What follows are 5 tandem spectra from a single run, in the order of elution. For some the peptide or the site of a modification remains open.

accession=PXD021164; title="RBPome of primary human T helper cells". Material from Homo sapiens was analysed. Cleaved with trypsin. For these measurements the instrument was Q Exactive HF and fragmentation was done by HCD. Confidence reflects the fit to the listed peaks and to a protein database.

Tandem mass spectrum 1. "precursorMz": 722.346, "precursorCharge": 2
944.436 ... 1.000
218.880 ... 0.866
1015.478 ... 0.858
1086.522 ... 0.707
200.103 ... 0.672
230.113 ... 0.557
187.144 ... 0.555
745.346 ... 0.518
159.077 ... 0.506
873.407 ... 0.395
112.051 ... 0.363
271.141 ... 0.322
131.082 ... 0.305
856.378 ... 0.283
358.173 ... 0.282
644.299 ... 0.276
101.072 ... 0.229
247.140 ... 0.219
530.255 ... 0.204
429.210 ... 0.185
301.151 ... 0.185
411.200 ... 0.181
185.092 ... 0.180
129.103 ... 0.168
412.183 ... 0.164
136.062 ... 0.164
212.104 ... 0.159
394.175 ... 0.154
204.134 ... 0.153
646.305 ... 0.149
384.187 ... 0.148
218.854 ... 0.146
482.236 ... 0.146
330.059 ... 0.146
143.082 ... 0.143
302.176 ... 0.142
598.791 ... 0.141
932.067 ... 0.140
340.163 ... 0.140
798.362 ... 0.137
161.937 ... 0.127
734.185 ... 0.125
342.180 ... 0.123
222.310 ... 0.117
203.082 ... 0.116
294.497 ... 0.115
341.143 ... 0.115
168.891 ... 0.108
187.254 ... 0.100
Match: SAAQAAAQTNSN[-17.0265]AAGK
How sure: moderate, 65%
Lower-ranked matches: SAAQAAAQTN[-17.0265]SNAAGK (very low, 5%); anything else (very low, 30%)
The fragments leave the site open.
Marked peaks for the leading candidate:
m/z 944.436: y10
m/z 1015.478: y11
m/z 1086.522: y12
m/z 200.103: int. AQ
m/z 230.113: b3
m/z 745.346: y8
m/z 159.077: b2
m/z 873.407: y9
m/z 271.141: int. AAQ
m/z 131.082: a2
m/z 856.378: y9-NH3
m/z 358.173: b4
m/z 644.299: y7
m/z 101.072: immonium Q
m/z 530.255: y6
m/z 429.210: b5
m/z 301.151: int. AQT
m/z 411.200: b5-H2O
m/z 129.103: y1-H2O
m/z 412.183: b5-NH3
m/z 212.104: b3-H2O
m/z 204.134: y2
m/z 482.236: b6-H2O
m/z 143.082: int. AA
m/z 598.791: y13-H2O 2+
m/z 340.163: b4-H2O
m/z 342.180: int. AAQA
m/z 341.143: b4-NH3

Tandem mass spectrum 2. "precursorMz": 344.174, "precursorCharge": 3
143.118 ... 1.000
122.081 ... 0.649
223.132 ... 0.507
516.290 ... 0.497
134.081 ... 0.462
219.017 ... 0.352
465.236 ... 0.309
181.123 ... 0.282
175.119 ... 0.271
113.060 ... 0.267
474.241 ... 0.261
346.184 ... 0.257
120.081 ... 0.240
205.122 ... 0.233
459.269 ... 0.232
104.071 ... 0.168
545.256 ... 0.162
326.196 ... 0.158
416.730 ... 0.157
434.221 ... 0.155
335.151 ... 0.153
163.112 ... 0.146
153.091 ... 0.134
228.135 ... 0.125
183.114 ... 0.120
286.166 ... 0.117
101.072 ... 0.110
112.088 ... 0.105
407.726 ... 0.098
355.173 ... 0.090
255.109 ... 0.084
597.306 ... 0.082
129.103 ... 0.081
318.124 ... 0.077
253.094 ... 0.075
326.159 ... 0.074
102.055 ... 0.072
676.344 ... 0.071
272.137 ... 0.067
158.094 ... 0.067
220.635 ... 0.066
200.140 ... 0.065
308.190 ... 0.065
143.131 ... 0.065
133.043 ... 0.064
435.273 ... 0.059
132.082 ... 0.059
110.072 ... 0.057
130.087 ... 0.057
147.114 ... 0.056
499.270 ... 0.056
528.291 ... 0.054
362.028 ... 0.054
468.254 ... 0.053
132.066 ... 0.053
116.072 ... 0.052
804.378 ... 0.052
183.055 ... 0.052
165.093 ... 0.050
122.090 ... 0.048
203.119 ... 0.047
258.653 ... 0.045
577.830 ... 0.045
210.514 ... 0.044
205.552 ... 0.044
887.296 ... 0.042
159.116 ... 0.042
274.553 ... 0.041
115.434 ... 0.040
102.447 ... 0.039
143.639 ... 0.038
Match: TD[-18.0106]RLEVC[+57.0215]R
How sure: low, 60%
Lower-ranked matches: T[-18.0106]DRLEVC[+57.0215]R (very low, 25%)
The fragments leave the site open.
Marked peaks for the leading candidate:
m/z 465.236: y7 2+
m/z 175.119: y1
m/z 545.256: y4-H2O
m/z 416.730: y6 2+
m/z 434.221: y3
m/z 335.151: y2
m/z 112.088: immonium R-NH3
m/z 407.726: y6-H2O 2+
m/z 355.173: b3
m/z 597.306: b5
m/z 318.124: y2-NH3
m/z 102.055: immonium E
m/z 676.344: y5
m/z 158.094: y1-NH3
m/z 133.043: immonium C(cam)
m/z 468.254: b4

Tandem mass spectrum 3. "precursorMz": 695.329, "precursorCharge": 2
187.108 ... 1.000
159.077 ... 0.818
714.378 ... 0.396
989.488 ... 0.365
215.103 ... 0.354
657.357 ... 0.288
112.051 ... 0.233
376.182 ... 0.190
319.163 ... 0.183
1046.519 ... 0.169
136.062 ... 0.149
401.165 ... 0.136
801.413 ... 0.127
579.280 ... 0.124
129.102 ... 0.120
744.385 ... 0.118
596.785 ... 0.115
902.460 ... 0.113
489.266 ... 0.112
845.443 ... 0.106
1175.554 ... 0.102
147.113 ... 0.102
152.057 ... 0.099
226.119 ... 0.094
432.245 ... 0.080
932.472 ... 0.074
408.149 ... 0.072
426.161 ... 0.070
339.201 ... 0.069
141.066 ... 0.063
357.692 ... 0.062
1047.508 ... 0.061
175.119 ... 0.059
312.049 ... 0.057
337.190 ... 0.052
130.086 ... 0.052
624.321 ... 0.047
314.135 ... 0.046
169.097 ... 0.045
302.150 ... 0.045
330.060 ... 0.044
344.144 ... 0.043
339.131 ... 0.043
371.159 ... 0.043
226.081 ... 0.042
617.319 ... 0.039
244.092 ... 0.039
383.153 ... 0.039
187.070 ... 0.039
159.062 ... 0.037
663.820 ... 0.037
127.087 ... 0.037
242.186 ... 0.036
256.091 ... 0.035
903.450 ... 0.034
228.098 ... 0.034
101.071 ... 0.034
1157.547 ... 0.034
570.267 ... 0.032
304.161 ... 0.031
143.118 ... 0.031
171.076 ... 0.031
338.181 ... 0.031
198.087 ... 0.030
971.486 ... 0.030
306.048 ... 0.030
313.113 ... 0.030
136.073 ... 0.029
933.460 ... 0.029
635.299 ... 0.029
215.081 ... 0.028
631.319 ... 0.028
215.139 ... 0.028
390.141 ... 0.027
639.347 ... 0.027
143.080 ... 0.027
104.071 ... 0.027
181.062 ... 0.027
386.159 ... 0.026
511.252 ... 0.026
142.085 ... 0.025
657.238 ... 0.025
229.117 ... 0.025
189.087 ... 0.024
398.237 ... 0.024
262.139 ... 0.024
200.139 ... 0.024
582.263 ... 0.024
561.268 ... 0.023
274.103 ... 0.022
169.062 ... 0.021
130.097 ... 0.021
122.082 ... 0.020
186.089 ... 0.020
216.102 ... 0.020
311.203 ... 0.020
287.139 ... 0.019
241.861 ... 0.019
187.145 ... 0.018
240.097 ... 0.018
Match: DVEGSTSPQIGD[+57.0215]K
How sure: moderate, 70%
Lower-ranked matches: anything else (very low, 30%)
Marked peaks:
m/z 187.108: a2
m/z 159.077: int. EG-CO
m/z 714.378: y6
m/z 989.488: y9
m/z 215.103: b2
m/z 376.182: y3
m/z 319.163: y2
m/z 1046.519: y10
m/z 401.165: b4
m/z 801.413: y7
m/z 579.280: y11-H2O 2+
m/z 129.102: y1-H2O
m/z 902.460: y8
m/z 489.266: y4
m/z 1175.554: y11
m/z 147.113: y1
m/z 226.119: int. PQ
m/z 339.201: int. PQI
m/z 357.692: y6 2+
m/z 130.086: y1-NH3
m/z 344.144: b3
m/z 617.319: y5
m/z 383.153: b4-H2O
m/z 187.070: int. EG
m/z 256.091: int. EGS-H2O
m/z 101.071: immonium Q
m/z 1157.547: y11-H2O
m/z 171.076: int. ST-H2O
m/z 971.486: y9-H2O
m/z 229.117: int. VE
m/z 189.087: int. ST
m/z 274.103: int. EGS
m/z 169.062: int. EG-H2O

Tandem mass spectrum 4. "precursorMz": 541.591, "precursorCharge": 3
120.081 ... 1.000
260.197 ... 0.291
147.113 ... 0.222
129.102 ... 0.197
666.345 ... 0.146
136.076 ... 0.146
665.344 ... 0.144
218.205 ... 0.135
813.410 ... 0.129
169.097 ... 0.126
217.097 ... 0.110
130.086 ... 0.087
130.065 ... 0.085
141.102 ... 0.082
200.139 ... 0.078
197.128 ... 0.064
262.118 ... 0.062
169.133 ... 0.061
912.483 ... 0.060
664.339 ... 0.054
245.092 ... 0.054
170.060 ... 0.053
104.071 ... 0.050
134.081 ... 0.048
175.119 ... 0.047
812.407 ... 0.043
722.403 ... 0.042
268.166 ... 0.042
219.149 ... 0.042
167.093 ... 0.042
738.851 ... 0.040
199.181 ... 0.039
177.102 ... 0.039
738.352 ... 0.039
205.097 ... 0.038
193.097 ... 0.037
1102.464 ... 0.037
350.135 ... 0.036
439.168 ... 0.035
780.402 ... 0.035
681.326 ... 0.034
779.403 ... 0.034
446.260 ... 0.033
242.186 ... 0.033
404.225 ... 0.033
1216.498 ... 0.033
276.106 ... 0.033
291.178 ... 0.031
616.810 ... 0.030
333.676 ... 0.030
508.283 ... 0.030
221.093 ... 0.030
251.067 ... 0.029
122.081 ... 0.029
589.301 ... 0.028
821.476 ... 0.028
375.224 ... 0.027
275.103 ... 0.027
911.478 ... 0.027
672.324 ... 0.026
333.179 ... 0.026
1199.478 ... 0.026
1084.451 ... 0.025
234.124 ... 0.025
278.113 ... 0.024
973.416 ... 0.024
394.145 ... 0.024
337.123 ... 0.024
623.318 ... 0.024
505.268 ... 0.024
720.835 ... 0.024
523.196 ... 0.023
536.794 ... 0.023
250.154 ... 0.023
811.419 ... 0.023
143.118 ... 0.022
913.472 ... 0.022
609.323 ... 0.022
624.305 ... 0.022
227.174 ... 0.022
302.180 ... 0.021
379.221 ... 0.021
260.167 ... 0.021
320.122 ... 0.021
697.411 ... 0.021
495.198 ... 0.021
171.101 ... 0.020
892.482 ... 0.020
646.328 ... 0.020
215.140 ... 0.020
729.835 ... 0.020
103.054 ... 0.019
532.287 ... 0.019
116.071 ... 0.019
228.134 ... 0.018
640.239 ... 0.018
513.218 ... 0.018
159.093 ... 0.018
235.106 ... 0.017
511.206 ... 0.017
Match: FNEC[+57.0215]GH[+57.0215]VLYADIK
How sure: high, 90%
Intensity explained: 46%; Bonds covered: 12 of 12; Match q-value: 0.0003
Marked peaks:
m/z 120.081: immonium F
m/z 260.197: y2
m/z 147.113: y1
m/z 129.102: y1-H2O
m/z 136.076: immonium Y
m/z 130.086: y1-NH3
m/z 262.118: b2
m/z 245.092: b2-NH3
m/z 722.403: y6
m/z 738.851: y12 2+ isotope
m/z 738.352: y12 2+
m/z 350.135: int. YAD
m/z 681.326: y11 2+
m/z 446.260: y4
m/z 242.186: y2-H2O
m/z 616.810: y10 2+
m/z 508.283: y8 2+
m/z 821.476: y7
m/z 375.224: y3
m/z 672.324: y11-H2O 2+
m/z 234.124: a2
m/z 536.794: y9 2+
m/z 609.323: y5
m/z 729.835: b12-H2O 2+
m/z 235.106: int. YA
m/z 511.206: int. C[+57.0215]GH[+57.0215]V

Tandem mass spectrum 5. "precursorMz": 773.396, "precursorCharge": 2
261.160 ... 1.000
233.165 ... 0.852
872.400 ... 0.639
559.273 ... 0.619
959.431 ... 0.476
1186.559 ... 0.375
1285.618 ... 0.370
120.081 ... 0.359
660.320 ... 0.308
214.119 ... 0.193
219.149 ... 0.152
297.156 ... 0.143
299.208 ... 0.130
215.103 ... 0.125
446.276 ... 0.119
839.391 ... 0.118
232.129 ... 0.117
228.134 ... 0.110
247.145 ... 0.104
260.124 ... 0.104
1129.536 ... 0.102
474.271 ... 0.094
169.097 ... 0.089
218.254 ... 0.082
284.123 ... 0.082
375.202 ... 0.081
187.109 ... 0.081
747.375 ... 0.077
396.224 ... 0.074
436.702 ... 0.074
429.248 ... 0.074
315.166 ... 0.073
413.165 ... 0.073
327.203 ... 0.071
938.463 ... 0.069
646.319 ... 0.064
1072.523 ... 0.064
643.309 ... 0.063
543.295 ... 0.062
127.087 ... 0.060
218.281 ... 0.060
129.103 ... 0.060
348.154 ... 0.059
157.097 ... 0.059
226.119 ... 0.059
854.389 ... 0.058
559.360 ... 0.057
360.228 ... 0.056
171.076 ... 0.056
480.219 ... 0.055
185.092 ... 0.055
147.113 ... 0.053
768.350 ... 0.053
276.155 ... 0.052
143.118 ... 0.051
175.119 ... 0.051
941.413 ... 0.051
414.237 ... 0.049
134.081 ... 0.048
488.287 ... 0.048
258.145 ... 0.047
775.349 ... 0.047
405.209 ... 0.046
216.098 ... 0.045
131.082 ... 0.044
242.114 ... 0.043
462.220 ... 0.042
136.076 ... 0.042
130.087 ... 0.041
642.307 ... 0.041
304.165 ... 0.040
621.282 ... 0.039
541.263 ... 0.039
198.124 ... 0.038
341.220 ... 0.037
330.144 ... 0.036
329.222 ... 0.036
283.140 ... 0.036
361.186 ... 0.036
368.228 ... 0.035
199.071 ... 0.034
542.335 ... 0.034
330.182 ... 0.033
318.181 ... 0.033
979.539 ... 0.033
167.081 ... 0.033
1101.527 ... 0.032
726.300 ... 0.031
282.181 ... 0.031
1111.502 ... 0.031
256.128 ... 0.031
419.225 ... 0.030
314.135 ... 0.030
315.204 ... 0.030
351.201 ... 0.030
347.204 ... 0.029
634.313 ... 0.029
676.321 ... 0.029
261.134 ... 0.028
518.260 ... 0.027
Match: IFVGGLSPDTPE[+57.0215]EK
How sure: high, 85%
Lower-ranked matches: anything else (very low, 15%)
Intensity explained: 70%; Bonds covered: 12 of 13; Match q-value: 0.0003
Marked peaks:
m/z 261.160: b2
m/z 233.165: a2
m/z 872.400: y7
m/z 559.273: y4
m/z 959.431: y8
m/z 1186.559: y11
m/z 1285.618: y12
m/z 120.081: immonium F
m/z 660.320: y5
m/z 214.119: int. VGG
m/z 219.149: int. FV-CO
m/z 446.276: a5
m/z 228.134: int. GGL
m/z 247.145: int. FV
m/z 1129.536: y10
m/z 474.271: b5
m/z 284.123: int. PE[+57.0215]
m/z 436.702: y7 2+
m/z 315.166: int. GGLS
m/z 413.165: int. PE[+57.0215]E
m/z 327.203: int. VGGL
m/z 1072.523: y9
m/z 129.103: y1-H2O
m/z 157.097: int. VG
m/z 854.389: y7-H2O
m/z 360.228: b3
m/z 480.219: y8 2+
m/z 185.092: int. SP
m/z 147.113: y1
m/z 276.155: y2
m/z 941.413: y8-H2O
m/z 258.145: y2-H2O
m/z 775.349: y6
m/z 462.220: y3
m/z 130.087: y1-NH3
m/z 642.307: y5-H2O
m/z 304.165: int. FVG
m/z 541.263: y4-H2O
m/z 361.186: int. FVGG
m/z 167.081: int. SP-H2O
m/z 256.128: int. PE[+57.0215]-CO
m/z 314.135: int. PDT
m/z 634.313: y12-H2O 2+